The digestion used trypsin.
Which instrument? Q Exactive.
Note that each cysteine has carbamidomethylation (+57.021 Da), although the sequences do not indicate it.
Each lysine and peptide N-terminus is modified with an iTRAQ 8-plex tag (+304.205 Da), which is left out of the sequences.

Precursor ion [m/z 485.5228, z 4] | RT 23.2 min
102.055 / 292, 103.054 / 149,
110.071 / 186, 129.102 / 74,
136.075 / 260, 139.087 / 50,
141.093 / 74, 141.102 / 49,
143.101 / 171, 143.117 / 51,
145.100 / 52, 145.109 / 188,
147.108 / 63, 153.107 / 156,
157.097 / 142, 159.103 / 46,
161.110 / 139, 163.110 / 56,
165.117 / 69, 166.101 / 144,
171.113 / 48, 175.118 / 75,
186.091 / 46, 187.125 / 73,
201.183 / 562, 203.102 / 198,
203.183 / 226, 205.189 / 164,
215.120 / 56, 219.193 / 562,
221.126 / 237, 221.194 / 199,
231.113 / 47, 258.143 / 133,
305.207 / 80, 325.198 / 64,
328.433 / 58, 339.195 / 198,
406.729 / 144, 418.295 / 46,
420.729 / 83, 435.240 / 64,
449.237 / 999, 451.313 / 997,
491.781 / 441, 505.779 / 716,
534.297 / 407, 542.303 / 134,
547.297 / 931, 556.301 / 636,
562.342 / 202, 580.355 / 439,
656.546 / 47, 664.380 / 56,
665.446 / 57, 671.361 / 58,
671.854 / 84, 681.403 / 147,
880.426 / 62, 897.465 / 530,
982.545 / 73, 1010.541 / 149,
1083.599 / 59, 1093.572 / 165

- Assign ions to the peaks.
  - y_1 +K, 451.31
- y_2 +E, 580.36
- y_3 +T, 681.40
- b_3++ +RSE, 339.20
- b_4++ +Y, 420.73
- b_5 +G, 897.47
- b_5++, 449.24
- b_6 +L, 1010.54
- b_6++, 505.78
- b_7++ +T, 556.30
- y_2-H2O, 562.34
- y_3-NH3, 664.38
- b_7-H2O++, 547.30
- GL-CO internal, 143.12
- GL internal, 171.11
- imm. E, 102.06
- imm. Y, 136.08

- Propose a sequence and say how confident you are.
    RSEYGLTFTEK	confident

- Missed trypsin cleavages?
  Total missed: 1 (after R1).

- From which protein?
  Non-selective voltage-gated ion channel VDAC2 (VDAC2, R9RFL9), residues 64 to 74.